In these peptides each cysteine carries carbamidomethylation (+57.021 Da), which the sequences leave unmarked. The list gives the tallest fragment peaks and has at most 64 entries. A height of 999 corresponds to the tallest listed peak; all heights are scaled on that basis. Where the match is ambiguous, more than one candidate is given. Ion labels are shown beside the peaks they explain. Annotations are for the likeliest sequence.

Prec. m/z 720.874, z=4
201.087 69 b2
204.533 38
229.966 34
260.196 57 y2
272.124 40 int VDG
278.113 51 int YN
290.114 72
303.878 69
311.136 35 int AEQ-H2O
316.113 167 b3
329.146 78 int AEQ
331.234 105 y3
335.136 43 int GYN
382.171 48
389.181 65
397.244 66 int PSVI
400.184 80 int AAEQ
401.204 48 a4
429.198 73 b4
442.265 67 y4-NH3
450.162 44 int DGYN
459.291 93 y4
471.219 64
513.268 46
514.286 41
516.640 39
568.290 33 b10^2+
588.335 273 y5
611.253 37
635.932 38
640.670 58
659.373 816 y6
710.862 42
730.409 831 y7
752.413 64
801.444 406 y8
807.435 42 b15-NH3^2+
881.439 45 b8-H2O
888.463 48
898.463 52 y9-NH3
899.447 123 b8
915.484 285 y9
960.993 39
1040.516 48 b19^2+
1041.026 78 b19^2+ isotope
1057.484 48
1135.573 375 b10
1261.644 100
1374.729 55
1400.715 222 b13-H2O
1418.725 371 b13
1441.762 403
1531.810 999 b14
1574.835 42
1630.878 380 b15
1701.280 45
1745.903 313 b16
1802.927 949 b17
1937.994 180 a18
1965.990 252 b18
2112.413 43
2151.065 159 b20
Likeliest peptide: AEDLLNKDVHPSVIVDGYNAAAEQALK [near certain, 99%]
Formula: C126H202N34O43
From protein: Archaeal thermosome (ths5, A0A060HJE7)
Position in protein: 115-141
Species: Nitrososphaera viennensis
Measured neutral mass: 2879.467 Da
Residues whose order the peaks leave open: A1-E2, L5-D8, V9-H10, P11-V13, L26-K27

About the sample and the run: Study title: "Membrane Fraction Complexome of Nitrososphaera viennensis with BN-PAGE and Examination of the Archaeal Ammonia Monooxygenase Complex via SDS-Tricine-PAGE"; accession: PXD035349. The sample material stems from Nitrososphaera viennensis EN76. Sample conditions: strain: EN76; material: membrane fraction; medium: freshwater medium with ammonium chloride and pyruvate; setting: continuous bioreactor culture; extract: n-dodecyl-beta-D-maltoside solubilised membrane proteins, gel bands. The peptides come from proteins digested with trypsin. The instrument used was Q Exactive HF. Fragments with a clear isotope pattern were recalculated as singly charged ions.